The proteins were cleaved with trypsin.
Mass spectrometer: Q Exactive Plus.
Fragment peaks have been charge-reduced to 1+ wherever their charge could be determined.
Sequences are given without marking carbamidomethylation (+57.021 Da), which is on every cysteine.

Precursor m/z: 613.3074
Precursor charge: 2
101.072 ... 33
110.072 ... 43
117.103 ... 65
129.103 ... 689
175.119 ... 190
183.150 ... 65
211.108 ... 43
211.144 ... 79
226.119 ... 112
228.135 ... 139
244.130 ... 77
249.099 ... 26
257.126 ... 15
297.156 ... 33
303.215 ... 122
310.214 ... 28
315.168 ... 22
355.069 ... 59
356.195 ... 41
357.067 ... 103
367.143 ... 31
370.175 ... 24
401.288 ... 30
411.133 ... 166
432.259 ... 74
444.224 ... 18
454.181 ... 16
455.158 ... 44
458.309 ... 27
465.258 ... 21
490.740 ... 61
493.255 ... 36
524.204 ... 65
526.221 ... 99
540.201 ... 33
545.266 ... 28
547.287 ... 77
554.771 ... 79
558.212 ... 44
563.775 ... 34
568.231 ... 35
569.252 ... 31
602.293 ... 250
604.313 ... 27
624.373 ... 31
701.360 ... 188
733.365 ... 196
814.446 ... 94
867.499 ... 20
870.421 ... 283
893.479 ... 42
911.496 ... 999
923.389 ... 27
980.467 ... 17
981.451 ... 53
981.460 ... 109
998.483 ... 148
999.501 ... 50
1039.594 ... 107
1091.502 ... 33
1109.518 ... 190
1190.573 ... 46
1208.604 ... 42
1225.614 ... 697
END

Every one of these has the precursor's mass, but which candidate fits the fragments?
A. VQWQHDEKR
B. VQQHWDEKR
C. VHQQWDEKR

Choice B (VQQHWDEKR). Ion types: b and y; matched: 8 for A, 11 for B and 8 for C.

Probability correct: 99%
Annotation: [(101.072, "immonium Q"), (110.072, "immonium H"), (175.119, "y_1"), (211.108, "b_2-NH3"), (228.135, "b_2"), (303.215, "y_2"), (356.195, "b_3"), (432.259, "y_3"), (465.258, "a_4"), (490.740, "y_7-H2O++"), (493.255, "b_4"), (547.287, "y_4"), (554.771, "y_8-H2O++"), (563.775, "y_8++"), (733.365, "y_5"), (870.421, "y_6"), (980.467, "y_7-H2O"), (981.451, "y_7-NH3"), (998.483, "y_7"), (1109.518, "y_8-NH3"), (1225.614, "parent")]